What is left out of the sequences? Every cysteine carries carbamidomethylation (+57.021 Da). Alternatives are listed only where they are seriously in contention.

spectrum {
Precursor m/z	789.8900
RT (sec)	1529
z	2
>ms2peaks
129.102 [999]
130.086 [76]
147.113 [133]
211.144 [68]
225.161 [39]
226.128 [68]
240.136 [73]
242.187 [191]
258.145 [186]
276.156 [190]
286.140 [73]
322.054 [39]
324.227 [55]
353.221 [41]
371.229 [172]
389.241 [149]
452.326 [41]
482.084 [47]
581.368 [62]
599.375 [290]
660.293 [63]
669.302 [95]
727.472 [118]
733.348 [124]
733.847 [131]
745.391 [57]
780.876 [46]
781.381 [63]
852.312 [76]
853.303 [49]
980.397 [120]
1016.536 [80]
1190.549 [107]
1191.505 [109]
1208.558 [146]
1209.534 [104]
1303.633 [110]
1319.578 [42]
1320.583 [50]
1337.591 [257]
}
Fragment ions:
mz,ion
147.113,y1 +K
276.156,y2 +E
389.241,y3 +I
1208.558,y9
258.145,b2 +KE
371.229,b3 +L
1190.549,b9
1303.633,b10 +I
129.102,y1-H2O
130.086,y1-NH3
1191.505,y9-NH3
240.136,b2-H2O
353.221,b3-H2O
780.876,precursor-H2O++
781.381,precursor-NH3++
Sequences that fit:
- KELWIAECCIEK: fairly high
Modifications: only the fixed ones | Calculated mass: 1577.7582 Da | Mass error: +4.6 ppm | Matched intensity: 53% | Backbone bonds with an ion: 5 of 11 | Organism: Homo sapiens | Precursor neutral mass: 1577.765 Da | Order not shown by the fragments: K1-E2, W4-C9

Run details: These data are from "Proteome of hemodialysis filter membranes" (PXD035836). In terms of species, the sample is from Homo sapiens. Sample details: material: hemodialysis membrane eluate; clinical group: end stage renal disease; treatment: hemodialysis; extract: chaotropic buffer elution; time: day 5; method: Orbitrap Exploris 480 with FAIMS. Protease for the digest: trypsin. How were the ions fragmented? By HCD.